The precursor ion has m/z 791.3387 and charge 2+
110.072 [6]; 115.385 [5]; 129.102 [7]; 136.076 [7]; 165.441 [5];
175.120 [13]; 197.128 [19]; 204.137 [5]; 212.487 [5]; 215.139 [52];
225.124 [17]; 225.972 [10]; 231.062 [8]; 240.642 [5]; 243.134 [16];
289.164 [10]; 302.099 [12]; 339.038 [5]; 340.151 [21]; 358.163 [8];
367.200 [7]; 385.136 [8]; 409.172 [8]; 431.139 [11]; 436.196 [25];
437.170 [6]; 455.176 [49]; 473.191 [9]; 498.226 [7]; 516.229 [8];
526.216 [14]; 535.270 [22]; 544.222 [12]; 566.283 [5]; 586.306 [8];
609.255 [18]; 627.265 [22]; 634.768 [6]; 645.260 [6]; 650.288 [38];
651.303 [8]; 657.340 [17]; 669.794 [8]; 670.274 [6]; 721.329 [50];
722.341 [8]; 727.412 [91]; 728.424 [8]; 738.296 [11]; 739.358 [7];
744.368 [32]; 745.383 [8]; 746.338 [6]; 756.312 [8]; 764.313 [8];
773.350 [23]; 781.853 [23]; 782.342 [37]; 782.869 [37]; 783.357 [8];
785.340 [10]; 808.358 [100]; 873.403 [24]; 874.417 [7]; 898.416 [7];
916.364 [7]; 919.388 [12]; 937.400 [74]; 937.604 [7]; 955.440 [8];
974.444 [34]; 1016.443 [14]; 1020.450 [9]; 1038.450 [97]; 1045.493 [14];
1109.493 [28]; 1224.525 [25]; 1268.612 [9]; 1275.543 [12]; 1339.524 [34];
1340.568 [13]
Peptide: ELDDATESADVM(+15.99)NR
Probability: 0.99
Also possible: none
Modified residues: oxidation on M12
Calculated mass: 1580.6624 Da
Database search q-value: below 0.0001
Observed mass: 1580.663 Da
Residues whose order the peaks leave open: E1-L2
Peak annotations:
175.120  y1+
289.164  y2+
436.196  y3+
535.270  y4+
650.288  y5+
721.329  y6+
808.358  y7+
937.400  y8+
1038.450  y9+
1109.493  y10+
1224.525  y11+
1339.524  y12+
670.274  y12++
243.134  b2+
358.163  b3+
473.191  b4+
544.222  b5+
645.260  b6+
873.403  y8-CH4SO+
919.388  y8-H2O+
1020.450  y9-H2O+
1045.493  y10-CH4SO+
1275.543  y12-CH4SO+
225.124  b2-H2O+
340.151  b3-H2O+
455.176  b4-H2O+
526.216  b5-H2O+
627.265  b6-H2O+
756.312  b7-H2O+
215.139  a2+
516.229  a5+
782.342  parent-H2O++
231.062  int. DD
302.099  int. DDA

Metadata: The sample comes from Scophthalmus maximus. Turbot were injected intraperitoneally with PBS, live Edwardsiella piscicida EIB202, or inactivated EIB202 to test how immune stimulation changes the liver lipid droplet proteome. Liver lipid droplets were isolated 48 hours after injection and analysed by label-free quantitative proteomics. Sample conditions: material: liver lipid droplets; time: 48 hours post-injection; treatment: PBS injection (control). Proteins were digested with trypsin. Spectra were acquired by HCD fragmentation; the instrument was Q Exactive HF.